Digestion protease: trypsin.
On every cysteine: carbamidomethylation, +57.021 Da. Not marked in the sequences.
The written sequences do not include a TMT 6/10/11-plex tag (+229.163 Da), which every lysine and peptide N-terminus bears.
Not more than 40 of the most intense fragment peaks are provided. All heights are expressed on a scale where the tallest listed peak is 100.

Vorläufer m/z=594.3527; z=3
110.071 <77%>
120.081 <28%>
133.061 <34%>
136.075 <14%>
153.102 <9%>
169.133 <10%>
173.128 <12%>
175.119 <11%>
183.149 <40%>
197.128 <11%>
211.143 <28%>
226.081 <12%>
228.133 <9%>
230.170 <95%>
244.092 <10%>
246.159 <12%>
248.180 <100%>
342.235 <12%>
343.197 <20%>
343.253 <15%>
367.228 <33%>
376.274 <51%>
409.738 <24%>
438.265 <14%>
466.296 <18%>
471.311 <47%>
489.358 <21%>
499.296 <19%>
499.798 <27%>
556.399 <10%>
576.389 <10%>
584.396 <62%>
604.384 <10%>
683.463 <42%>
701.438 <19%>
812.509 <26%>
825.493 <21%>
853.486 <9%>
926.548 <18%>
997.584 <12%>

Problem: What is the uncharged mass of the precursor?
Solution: It is 1780.036 Da, since (m/z − 1.00728) × 3 gives that value.

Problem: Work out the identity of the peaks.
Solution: 133.061 y1 +N, 343.197 y3 +PL, 343.253 b1 +L, 471.311 b2 +Q, 584.396 b3 +L, 683.463 b4 +V, 812.509 b5 +E, 926.548 b6 +N, 997.584 b7 +A, 228.133 y2-H2O, 556.399 a3, 230.170 whole tag

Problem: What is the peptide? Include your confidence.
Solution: LQLVENALTVQPLN
Certainty: 0.99